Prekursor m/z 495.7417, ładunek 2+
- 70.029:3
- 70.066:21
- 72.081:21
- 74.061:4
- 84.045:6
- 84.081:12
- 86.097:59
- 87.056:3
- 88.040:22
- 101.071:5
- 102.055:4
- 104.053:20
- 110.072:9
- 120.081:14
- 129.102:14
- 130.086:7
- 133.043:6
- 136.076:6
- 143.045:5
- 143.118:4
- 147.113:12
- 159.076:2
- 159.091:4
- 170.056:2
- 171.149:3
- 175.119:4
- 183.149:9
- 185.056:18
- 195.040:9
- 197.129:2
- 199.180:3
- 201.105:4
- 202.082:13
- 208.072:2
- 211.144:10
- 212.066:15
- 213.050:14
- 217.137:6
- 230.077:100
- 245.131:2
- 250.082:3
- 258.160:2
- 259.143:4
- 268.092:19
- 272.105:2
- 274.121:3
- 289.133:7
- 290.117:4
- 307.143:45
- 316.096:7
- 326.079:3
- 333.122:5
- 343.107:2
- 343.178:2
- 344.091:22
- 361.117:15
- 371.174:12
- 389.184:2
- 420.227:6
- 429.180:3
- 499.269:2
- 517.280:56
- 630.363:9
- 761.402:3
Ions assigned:
m/z 147.113: y1+
m/z 307.143: y2+
m/z 420.227: y3+
m/z 517.280: y4+
m/z 259.143: y4++
m/z 630.363: y5+
m/z 761.402: y6+
m/z 230.077: b2+
m/z 361.117: b3+
m/z 129.102: y1-H2O+
m/z 130.086: y1-NH3+
m/z 289.133: y2-H2O+
m/z 290.117: y2-NH3+
m/z 499.269: y4-H2O+
m/z 212.066: b2-H2O+
m/z 213.050: b2-NH3+
m/z 343.107: b3-H2O+
m/z 344.091: b3-NH3+
m/z 88.040: a1+
m/z 202.082: a2+
m/z 333.122: a3+
m/z 183.149: LP-CO internal
m/z 211.144: LP internal
m/z 217.137: ML-CO internal
m/z 245.131: ML internal
m/z 274.121: LC[Carbamidomethyl] internal
m/z 371.174: PLC[Carbamidomethyl] internal
m/z 70.066: imm P
m/z 84.081: imm K-NH3
m/z 86.097: imm L/I
m/z 87.056: imm N
m/z 104.053: imm M
m/z 133.043: imm C(cam)
First choice: DNMLPLC[Carbamidomethyl]K [99%]
Elemental formula: C41H71N11O13S2
Theoretical neutral mass: 989.4674 Da
Precursor error: +1.4 ppm
Cleavages seen: 6 of 7
Protein match: Aminotransferase (aspC, B6EMI6)
Location: 386-393
Precursor neutral mass: 989.469 Da

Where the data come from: Derived from Aliivibrio salmonicida LFI1238. Sample details: strain: LFI1238; medium: minimal medium with 1% beta-chitin as sole carbon source; time: mid-exponential phase. Proteolysis was carried out with trypsin. How were the spectra acquired? On Q Exactive, using HCD.